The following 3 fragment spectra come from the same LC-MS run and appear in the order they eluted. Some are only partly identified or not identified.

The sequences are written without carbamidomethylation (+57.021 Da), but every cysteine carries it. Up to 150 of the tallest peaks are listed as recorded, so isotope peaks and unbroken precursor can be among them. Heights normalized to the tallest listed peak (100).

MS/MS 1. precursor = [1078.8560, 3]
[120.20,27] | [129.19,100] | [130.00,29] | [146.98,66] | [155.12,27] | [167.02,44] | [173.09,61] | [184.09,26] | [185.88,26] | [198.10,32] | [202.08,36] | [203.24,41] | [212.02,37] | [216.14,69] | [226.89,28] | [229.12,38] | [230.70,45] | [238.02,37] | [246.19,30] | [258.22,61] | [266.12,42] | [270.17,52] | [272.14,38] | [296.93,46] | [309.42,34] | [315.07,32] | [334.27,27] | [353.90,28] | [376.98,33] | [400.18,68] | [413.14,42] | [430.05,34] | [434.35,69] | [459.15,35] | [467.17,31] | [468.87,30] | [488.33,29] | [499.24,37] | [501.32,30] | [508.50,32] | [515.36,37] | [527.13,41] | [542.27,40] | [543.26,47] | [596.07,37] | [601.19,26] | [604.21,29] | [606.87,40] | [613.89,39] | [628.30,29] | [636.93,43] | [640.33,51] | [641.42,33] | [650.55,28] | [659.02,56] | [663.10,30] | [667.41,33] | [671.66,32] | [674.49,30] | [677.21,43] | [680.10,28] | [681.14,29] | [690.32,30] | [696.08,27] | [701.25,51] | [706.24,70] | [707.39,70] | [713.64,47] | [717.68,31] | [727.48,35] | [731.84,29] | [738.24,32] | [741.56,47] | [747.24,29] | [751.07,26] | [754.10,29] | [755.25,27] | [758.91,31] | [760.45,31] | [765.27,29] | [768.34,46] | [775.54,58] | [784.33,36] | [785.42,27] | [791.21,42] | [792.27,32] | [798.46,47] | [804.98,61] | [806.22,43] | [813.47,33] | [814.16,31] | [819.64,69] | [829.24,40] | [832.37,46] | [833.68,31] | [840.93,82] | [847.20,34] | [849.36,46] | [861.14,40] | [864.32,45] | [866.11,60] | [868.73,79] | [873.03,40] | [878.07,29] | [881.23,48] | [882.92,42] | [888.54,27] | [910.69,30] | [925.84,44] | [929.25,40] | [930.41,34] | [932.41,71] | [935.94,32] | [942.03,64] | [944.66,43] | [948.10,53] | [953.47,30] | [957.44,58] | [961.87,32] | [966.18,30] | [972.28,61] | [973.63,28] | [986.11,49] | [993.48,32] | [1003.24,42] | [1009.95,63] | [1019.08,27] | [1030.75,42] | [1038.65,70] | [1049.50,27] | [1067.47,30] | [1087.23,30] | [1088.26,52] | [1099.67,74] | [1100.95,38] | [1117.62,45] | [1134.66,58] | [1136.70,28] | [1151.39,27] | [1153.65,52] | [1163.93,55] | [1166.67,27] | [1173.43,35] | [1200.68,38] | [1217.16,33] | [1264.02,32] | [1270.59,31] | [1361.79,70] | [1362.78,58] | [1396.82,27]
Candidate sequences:
1. EASQEDDNNNVEKPSSKPAFNLISNAGTEK as its M+1 isotope (prob. 0.98)
Chemical formula: C134H213N39O54 | Intensity explained: 13%
Identified fragments: 434.35 y4, 706.24 y7, 353.90 y7 2+, 819.64 y8, 932.41 y9, 1361.79 y13, 881.23 y17 2+, 1009.95 y19 2+, 1173.43 y22 2+, 1117.62 b10, 873.03 b16 2+, 910.69 b25 3+, 488.33 y5-NH3, 173.09 a2, 120.20 immonium F, 1362.78 y13 M+1

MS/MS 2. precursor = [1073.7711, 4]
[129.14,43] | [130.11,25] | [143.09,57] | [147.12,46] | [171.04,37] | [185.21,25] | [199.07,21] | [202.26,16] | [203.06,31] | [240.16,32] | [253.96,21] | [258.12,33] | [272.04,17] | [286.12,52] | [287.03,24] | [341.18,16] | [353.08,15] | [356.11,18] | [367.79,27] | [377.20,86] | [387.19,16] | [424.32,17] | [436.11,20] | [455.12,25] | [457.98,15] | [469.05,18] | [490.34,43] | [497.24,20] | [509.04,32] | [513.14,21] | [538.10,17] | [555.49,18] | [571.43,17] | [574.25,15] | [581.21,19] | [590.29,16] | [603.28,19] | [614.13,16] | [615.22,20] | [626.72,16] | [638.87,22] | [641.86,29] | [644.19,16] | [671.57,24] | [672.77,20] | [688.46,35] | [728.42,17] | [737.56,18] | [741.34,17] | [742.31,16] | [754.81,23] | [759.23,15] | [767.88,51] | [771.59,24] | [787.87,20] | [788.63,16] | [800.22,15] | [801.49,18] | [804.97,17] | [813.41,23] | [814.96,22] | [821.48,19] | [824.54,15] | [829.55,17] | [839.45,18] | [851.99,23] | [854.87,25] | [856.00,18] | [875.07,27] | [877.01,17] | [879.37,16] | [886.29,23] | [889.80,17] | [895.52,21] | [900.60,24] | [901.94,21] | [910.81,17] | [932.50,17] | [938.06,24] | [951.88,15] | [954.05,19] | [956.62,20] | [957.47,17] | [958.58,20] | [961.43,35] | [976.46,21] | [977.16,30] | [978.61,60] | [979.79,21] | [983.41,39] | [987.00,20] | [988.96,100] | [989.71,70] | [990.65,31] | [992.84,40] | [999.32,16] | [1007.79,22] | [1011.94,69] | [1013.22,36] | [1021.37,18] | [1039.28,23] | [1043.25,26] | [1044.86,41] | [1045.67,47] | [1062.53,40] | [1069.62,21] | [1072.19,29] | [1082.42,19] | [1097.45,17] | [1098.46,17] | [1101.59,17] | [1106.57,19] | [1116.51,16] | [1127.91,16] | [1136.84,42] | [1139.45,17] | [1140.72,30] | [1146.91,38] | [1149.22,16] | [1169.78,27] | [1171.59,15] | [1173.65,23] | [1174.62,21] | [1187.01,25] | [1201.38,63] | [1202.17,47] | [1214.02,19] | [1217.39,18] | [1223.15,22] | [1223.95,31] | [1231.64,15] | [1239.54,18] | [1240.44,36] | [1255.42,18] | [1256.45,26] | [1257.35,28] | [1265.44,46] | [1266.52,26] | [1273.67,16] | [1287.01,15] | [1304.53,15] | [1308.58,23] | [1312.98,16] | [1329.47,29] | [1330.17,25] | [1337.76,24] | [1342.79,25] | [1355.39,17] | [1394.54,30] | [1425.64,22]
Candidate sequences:
1. AVDSSNNASNTVPS[+79.9663]PIKQEEGLNSTVAEREETPAPTITEK as its M+1 isotope (prob. 0.45)
2. AVDSSNNAS[+79.9663]NTVPSPIKQEEGLNSTVAEREETPAPTITEK as its M+1 isotope (prob. 0.20)
3. AVDSSNNASNT[+79.9663]VPSPIKQEEGLNSTVAEREETPAPTITEK as its M+1 isotope (prob. 0.10)
4. AVDSS[+79.9663]NNASNTVPSPIKQEEGLNSTVAEREETPAPTITEK as its M+1 isotope (prob. 0.10)
Localization is not certain.
Identified fragments, assuming the first: 147.12 y1, 377.20 y3, 490.34 y4, 688.46 y6, 1136.84 y21 2+, 1201.38 y22 2+, 1265.44 y23 2+, 171.04 b2, 286.12 b3, 574.25 b6, 759.23 b8, 129.14 y1-H2O, 839.45 y8-NH3, 1239.54 b13-H2O, 961.43 b19-H3PO4 2+, 143.09 a2, 258.12 a3, 741.34 b8-H2O or y7-H2O, 1044.86 y28 3+ or y29-H3PO4 3+

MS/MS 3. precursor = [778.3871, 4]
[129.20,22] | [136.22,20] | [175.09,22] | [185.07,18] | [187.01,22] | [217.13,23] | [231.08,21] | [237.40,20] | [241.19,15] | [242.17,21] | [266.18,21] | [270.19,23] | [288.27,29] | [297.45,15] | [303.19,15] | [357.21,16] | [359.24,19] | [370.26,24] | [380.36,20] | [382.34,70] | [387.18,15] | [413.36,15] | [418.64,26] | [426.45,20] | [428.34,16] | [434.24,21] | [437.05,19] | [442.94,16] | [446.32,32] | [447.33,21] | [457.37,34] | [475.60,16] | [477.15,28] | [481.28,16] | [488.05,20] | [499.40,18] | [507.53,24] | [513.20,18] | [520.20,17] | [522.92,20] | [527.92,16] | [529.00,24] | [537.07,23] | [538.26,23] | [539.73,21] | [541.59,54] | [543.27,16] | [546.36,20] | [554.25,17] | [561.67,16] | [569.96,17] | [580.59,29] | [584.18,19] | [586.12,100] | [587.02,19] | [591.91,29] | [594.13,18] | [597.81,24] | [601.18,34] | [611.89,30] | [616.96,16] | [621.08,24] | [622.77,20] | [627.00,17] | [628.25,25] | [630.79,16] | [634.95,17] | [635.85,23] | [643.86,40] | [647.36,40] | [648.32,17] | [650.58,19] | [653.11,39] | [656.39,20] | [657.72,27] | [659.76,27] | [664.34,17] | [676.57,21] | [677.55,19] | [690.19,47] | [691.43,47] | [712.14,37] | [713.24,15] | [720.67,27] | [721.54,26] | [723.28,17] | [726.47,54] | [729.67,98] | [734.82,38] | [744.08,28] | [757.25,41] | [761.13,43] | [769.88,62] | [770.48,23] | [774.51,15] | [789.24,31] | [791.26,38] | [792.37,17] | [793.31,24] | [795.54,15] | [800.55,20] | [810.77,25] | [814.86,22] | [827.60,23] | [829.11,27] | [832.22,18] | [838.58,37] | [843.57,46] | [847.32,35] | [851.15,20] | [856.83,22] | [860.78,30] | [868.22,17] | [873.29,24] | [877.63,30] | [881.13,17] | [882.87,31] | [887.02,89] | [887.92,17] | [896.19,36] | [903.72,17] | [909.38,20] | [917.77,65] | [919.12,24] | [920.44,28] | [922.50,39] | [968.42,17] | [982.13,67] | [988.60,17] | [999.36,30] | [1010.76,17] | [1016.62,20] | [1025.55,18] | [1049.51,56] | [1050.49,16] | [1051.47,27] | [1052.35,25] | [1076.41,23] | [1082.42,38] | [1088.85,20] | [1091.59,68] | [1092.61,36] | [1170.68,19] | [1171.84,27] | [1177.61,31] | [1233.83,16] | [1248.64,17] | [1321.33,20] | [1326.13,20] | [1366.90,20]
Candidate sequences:
1. GRVS[+79.9663]PRPNLLPTTSFSAAQEETEDSALR as its M+1 isotope (prob. 0.90)
Chemical formula: C128H210N39O49P | Intensity explained: 15%
Identified fragments: 175.09 y1, 288.27 y2, 359.24 y3, 446.32 y4, 690.19 y6, 791.26 y7, 920.44 y8, 1049.51 y9, 1177.61 y10, 1248.64 y11, 896.19 b16 2+, 729.67 b14-H3PO4 2+, 982.13 b19-H3PO4 2+, 917.77 b25 3+ or b18-H3PO4 2+, 792.37 y7 M+1, 1050.49 y9 M+1

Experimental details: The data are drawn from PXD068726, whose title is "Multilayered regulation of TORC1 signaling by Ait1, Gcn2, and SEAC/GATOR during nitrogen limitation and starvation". The sample under study is from Saccharomyces cerevisiae. Enzyme: trypsin. The peptides were measured on Orbitrap Fusion Lumos. Fragment masses are of low resolution, good to about 0.5 m/z.